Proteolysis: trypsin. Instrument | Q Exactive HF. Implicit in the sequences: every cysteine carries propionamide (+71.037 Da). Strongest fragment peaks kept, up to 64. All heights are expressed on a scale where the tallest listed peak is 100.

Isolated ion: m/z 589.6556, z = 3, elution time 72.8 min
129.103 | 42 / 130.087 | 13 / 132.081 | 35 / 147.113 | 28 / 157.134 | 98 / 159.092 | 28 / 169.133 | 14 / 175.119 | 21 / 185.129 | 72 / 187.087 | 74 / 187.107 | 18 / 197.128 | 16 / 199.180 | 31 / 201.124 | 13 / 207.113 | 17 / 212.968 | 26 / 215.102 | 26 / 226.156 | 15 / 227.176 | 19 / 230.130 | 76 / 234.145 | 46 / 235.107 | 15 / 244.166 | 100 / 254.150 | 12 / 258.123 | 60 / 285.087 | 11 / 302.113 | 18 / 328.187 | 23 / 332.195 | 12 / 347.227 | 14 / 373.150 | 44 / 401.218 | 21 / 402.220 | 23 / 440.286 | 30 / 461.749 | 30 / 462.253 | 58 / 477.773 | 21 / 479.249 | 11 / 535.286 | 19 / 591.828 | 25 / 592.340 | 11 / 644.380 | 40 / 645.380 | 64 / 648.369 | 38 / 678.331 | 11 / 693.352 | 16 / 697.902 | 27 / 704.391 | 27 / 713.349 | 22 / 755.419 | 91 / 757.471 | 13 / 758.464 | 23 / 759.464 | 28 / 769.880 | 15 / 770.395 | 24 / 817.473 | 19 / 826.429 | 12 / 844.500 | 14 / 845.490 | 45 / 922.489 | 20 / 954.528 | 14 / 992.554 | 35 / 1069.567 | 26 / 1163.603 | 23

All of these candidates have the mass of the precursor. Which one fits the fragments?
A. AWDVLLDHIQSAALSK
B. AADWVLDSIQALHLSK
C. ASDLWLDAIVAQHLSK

A, i.e. AWDVLLDHIQSAALSK.

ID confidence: 99%
Annotated peaks:
ion	m/z
y1-H2O	129.103
y1-NH3	130.087
y1	147.113
immonium W	159.092
y4-NH3++	201.124
a2	230.130
y2	234.145
b2	258.123
int(DVL)	328.187
y3	347.227
b3	373.150
y9++	477.773
y10++	535.286
y11++	591.828
y12++	648.369
y13++	697.902
y7	704.391
y14++	755.419
y8	817.473
y9	954.528
y10	1069.567